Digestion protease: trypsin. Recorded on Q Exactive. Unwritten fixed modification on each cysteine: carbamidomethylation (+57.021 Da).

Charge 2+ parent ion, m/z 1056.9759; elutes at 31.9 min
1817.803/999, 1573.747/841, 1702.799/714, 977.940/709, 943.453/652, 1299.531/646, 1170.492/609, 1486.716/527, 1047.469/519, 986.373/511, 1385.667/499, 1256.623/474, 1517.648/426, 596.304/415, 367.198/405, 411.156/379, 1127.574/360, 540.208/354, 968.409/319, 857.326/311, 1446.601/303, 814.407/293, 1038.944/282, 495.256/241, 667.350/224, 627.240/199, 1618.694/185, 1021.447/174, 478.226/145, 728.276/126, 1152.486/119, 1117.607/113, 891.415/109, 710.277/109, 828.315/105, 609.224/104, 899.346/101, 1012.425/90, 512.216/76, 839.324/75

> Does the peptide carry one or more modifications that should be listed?
No modifications to list.

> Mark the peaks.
[(367.198, "y3 +YGK"), (495.256, "y4 +Q"), (596.304, "y5 +T"), (667.350, "y6 +A"), (814.407, "y7 +F"), (943.453, "y8 +E"), (1127.574, "y10 +AI"), (1256.623, "y11 +E"), (1385.667, "y12 +E"), (1486.716, "y13 +T"), (1573.747, "y14 +S"), (1702.799, "y15 +E"), (1817.803, "y16 +D"), (977.940, "y17^2 +H"), (1021.447, "y18^2 +S"), (411.156, "b4"), (540.208, "b5 +E"), (627.240, "b6 +S"), (728.276, "b7 +T"), (857.326, "b8 +E"), (986.373, "b9 +E"), (1170.492, "b11 +AI"), (1299.531, "b12 +E"), (1446.601, "b13 +F"), (1517.648, "b14 +A"), (1618.694, "b15 +T"), (478.226, "y4-NH3"), (609.224, "b6-H2O"), (710.277, "b7-H2O"), (839.324, "b8-H2O"), (1152.486, "b11-H2O")]

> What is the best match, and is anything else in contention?
ASHDESTEEAIEFATQYGK
Confidence: firm

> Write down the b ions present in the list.
b4, b5, b6, b7, b8, b9, b11, b12, b13, b14 and b15.

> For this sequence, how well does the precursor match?
The error is +4.2 ppm relative to the theoretical m/z of 1056.9715.